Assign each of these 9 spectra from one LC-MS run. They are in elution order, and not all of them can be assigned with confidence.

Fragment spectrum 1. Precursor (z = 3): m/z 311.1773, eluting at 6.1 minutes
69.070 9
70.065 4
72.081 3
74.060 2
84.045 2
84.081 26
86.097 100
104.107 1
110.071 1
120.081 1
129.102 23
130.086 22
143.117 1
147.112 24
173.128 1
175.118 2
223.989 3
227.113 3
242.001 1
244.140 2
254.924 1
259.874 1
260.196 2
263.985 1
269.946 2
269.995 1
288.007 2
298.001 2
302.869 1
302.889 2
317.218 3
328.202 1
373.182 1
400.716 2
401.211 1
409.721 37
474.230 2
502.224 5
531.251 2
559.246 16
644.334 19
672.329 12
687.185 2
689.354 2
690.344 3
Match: ISREEGLK [95%]
Peak assignments: 147.11 y(1), 74.06 y(1)^2+, 260.20 y(2), 317.22 y(3), 409.72 y(7)^2+, 672.33 b(6), 129.10 y(1)-18, 130.09 y(1)-17, 400.72 y(7)-18^2+, 401.21 y(7)-17^2+, 173.13 a(2), 644.33 a(6), 244.14 internal SR, 373.18 internal SRE, 502.22 internal SREE, 84.05 Imm-E-18, 84.08 Imm-K-17, 86.10 Imm-L/I

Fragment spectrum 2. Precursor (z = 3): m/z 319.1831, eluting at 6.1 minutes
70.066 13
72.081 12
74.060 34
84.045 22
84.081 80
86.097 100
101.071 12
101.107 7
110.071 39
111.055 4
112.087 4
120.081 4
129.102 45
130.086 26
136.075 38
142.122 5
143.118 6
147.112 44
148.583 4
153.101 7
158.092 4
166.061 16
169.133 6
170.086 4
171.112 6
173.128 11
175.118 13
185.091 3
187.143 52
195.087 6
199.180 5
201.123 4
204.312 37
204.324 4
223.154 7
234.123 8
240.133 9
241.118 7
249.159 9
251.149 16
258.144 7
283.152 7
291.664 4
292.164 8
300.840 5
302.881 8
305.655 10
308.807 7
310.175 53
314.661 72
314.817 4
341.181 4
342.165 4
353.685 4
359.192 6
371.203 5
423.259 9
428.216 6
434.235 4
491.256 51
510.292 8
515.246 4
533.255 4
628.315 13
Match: unidentified

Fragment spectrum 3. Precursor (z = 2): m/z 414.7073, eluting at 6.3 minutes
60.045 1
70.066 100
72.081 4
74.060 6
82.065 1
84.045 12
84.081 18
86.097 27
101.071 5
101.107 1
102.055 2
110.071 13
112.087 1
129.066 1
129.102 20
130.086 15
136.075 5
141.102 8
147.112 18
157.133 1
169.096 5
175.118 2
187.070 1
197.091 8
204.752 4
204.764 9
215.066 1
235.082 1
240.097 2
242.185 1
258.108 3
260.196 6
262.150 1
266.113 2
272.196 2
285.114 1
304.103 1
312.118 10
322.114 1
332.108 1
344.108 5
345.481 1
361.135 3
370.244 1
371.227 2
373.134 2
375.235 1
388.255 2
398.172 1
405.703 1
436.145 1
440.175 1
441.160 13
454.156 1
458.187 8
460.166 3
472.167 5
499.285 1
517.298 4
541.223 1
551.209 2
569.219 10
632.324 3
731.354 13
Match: [-17.0265]-QEAEQLK [95%]
Peak assignments: 147.11 y(1), 260.20 y(2), 388.26 y(3), 517.30 y(4), 312.12 b(3), 441.16 b(4), 569.22 b(5), 129.10 y(1)-18, 130.09 y(1)-17, 242.19 y(2)-18, 370.24 y(3)-18, 371.23 y(3)-17, 499.29 y(4)-18, 551.21 b(5)-18, 84.05 a(1), 541.22 a(5), 405.70 p-18^2+, 458.19 internal EAEQ, 84.08 Imm-K-17, 86.10 Imm-L/I, 101.07 Imm-Q, 101.11 Imm-K, 102.06 Imm-E

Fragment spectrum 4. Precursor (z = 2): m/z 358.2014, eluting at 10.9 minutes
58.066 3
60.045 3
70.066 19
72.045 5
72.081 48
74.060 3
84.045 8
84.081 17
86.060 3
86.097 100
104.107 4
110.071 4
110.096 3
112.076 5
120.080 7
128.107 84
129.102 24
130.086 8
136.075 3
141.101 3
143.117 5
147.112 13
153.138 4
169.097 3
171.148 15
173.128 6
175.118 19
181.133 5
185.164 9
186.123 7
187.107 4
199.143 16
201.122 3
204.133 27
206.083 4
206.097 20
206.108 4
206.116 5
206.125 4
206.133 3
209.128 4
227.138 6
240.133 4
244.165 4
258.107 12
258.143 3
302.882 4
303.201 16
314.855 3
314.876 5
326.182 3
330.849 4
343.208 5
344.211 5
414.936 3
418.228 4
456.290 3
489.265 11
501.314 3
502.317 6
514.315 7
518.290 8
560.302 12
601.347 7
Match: not identified

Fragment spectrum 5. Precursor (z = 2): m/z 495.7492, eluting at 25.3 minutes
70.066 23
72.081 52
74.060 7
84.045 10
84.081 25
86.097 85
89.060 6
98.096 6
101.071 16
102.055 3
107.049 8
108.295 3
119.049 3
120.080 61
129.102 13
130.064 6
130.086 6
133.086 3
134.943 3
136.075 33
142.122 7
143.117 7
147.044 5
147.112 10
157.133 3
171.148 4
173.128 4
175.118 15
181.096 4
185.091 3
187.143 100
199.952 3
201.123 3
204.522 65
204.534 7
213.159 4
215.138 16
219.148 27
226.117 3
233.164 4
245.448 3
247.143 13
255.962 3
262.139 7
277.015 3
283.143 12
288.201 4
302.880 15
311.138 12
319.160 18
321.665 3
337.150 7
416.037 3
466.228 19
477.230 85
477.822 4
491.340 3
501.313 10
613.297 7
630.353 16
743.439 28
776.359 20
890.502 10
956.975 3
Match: TIYFFGDK [99%]
Peak assignments: 147.11 y(1), 262.14 y(2), 319.16 y(3), 466.23 y(4), 613.30 y(5), 776.36 y(6), 215.14 b(2), 129.10 y(1)-18, 130.09 y(1)-17, 74.06 a(1), 187.14 a(2), 84.08 Imm-K-17, 86.10 Imm-L/I, 120.08 Imm-F, 136.08 Imm-Y

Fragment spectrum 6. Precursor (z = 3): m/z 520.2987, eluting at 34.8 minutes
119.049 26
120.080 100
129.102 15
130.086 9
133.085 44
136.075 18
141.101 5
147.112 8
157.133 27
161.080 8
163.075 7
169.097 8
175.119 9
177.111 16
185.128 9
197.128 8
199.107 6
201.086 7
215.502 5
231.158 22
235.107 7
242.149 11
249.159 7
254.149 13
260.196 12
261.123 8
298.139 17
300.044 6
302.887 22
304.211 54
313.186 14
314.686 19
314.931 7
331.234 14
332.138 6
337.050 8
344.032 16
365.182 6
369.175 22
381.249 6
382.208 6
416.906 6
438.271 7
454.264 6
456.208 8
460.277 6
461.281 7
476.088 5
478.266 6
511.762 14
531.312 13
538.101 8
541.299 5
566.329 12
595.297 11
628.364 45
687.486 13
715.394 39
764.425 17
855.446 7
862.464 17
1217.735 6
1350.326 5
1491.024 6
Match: ALQLGTLFSPAEALK [99%]
Peak assignments: 147.11 y(1), 260.20 y(2), 331.23 y(3), 460.28 y(4), 531.31 y(5), 628.36 y(6), 314.69 y(6)^2+, 715.39 y(7), 862.46 y(8), 185.13 b(2), 313.19 b(3), 129.10 y(1)-18, 130.09 y(1)-17, 566.33 b(6)-18, 157.13 a(2), 298.14 internal PAE, 369.18 internal PAEA, 120.08 Imm-F

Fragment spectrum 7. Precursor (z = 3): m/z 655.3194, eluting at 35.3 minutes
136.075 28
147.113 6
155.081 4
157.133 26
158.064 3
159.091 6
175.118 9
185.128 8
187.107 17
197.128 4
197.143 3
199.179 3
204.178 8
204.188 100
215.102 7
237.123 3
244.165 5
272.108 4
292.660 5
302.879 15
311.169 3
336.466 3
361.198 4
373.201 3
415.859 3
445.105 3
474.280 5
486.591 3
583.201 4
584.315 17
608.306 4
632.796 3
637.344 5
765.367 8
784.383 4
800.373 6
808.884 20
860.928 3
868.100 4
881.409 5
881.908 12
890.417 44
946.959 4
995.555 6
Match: no confident match

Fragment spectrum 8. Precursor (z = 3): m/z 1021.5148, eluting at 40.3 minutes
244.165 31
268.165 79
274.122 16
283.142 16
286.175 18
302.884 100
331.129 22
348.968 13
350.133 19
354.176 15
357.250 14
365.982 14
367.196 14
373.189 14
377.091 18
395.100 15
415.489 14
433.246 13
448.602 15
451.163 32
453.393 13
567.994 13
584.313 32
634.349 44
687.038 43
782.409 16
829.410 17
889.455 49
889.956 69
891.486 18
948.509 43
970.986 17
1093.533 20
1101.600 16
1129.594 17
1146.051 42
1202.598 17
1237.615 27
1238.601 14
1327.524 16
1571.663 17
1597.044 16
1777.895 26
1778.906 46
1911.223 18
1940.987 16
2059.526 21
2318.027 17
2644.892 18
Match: no peptide assigned

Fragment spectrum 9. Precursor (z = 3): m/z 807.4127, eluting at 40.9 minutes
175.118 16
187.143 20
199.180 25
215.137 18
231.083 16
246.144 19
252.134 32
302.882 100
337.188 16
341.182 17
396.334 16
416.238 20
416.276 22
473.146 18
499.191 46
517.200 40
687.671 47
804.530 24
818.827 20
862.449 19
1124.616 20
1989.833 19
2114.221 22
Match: no confident match

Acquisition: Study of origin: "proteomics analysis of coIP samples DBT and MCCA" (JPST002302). The sample material stems from Mus musculus. Co-immunoprecipitation proteomics from mouse hearts to examine interaction partners of BCKDH complex component DBT and of MCCA in wild type versus mitolnc-deficient mice. Specific antibody pull-downs are compared with IgG control pull-downs, with three biological replicates per group, each analysed as several runs. Recorded for this sample: genotype: wild type; treatment: anti-MCCA antibody pull-down. Proteins were subjected to digestion with trypsin. Which instrument and fragmentation? Q Exactive and HCD.